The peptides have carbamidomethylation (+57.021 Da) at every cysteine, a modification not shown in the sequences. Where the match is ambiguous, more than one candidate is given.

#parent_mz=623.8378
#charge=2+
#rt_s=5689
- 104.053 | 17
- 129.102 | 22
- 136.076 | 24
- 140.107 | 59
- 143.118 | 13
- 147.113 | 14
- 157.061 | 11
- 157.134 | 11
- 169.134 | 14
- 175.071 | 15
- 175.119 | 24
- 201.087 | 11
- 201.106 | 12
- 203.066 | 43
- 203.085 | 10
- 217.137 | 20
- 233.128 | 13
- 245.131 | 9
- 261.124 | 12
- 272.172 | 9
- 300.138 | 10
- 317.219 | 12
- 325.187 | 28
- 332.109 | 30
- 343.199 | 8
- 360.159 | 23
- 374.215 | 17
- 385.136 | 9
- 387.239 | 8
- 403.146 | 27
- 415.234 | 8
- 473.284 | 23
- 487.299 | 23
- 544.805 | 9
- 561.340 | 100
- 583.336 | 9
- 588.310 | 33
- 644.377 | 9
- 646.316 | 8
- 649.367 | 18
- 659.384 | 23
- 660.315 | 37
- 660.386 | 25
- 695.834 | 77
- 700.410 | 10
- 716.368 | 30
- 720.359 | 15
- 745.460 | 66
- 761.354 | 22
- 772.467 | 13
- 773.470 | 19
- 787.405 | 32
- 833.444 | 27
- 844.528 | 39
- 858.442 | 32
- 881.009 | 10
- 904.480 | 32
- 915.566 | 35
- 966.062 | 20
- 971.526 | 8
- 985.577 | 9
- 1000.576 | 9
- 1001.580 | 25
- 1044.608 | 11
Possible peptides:
1. SDEAVK(prop)PFGLK	fairly confident, 90%
Cleavages seen: 7 of 10 | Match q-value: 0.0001 | Protein match: Fatty acid synthase (FASN, P49327) | Neutral mass: 1245.661 Da | Residues the ladder does not order: S1-D2, P7-F8, G9-L10
What each peak is: y1 147.113, y3 317.219, y5 561.340, y6 745.460, y7 844.528, y8 915.566, y9 1044.608, b2 203.066, b3 332.109, b4 403.146, y1-18 129.102, b4-18 385.136, a2 175.071, int PFGL 415.234

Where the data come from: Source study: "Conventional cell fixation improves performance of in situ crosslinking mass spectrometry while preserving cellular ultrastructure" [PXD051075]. Species listed for the study: Escherichia coli and Homo sapiens. The sample: strain: A549; material: cells; treatment: 4% formaldehyde fixation; dose: 1 mM labeling reagent; time: 30 min labeling; medium: Ham's F-12K with 10% FBS. The digesting enzyme was trypsin. Precursors were fragmented using HCD; instrument: Orbitrap Eclipse.